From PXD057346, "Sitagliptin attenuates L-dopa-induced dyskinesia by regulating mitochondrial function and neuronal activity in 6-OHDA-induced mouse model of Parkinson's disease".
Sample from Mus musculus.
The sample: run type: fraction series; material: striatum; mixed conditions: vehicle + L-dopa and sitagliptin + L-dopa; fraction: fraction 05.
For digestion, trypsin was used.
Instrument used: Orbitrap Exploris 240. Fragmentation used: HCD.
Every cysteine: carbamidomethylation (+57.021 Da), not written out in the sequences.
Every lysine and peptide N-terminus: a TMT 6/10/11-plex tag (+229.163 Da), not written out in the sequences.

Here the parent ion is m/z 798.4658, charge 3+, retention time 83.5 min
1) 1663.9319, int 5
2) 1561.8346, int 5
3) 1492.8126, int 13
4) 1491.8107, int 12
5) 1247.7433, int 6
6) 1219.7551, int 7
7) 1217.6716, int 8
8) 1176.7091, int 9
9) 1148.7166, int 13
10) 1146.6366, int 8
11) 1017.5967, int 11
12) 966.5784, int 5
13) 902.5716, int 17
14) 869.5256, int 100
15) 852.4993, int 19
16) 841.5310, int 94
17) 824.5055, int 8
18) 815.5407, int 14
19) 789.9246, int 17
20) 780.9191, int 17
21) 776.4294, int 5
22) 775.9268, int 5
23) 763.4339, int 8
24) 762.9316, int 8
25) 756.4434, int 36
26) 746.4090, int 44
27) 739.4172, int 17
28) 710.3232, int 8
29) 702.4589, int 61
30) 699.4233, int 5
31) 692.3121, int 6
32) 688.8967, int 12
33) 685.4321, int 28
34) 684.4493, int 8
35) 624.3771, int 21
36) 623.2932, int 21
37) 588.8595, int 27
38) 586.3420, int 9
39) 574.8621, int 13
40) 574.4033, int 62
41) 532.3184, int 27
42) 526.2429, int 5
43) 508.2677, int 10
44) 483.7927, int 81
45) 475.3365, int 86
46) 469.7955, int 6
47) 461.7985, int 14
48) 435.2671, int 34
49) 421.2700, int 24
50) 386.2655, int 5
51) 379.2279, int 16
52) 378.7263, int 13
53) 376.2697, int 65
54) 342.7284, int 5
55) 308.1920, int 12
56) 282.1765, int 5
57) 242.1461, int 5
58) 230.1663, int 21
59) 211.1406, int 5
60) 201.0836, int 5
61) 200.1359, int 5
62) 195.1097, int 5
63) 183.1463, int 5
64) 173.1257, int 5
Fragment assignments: 376.2697 y1+ +K, 475.3365 y2+ +V, 574.4033 y3+ +V, 702.4589 y4+ +Q, 815.5407 y5+ +I, 902.5716 y6+ +S, 1017.5967 y7+ +D, 1146.6366 y8+ +E, 1217.6716 y9+ +A, 762.9316 y12++ +PPL, 386.2655 b1+ +R, 586.3420 b3+ +AE, 699.4233 b4+ +L, 756.4434 b5+ +G, 378.7263 b5++, 869.5256 b6+ +L, 435.2671 b6++, 966.5784 b7+ +P, 483.7927 b7++, 532.3184 b8++ +P, 1176.7091 b9+ +L, 588.8595 b9++, 1247.7433 b10+ +A, 624.3771 b10++, 688.8967 b11++ +E, 1491.8107 b12+ +D, 746.4090 b12++, 789.9246 b13++ +S, 684.4493 y4-H2O+, 685.4321 y4-NH3+, 739.4172 b5-NH3+, 852.4993 b6-NH3+, 780.9191 b13-H2O++, 841.5310 a6+, 1148.7166 a9+, 1219.7551 a10+, 183.1463 int. LP-CO, 195.1097 int. PP, 201.0836 int. AE, 211.1406 int. LP, 242.1461 int. IQ, 282.1765 int. PLA, 308.1920 int. LPP, 379.2279 int. PPLA, 508.2677 int. PPLAE, 526.2429 int. PLAED, 623.2932 int. PPLAED, 230.1663 whole tag, 763.4339 y12++ isotope, 1492.8126 b12+ isotope
Sequences that fit:
* RAELGLPPLAEDSIQVVK [0.99]
Formula: C102[13C]8H187N25[15N]2O31
Theoretical neutral mass: 2392.4095 Da
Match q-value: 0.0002
Protein match: Striatin-interacting proteins 2 (Strip2, Q8C9H6)
Observed mass: 2392.376 Da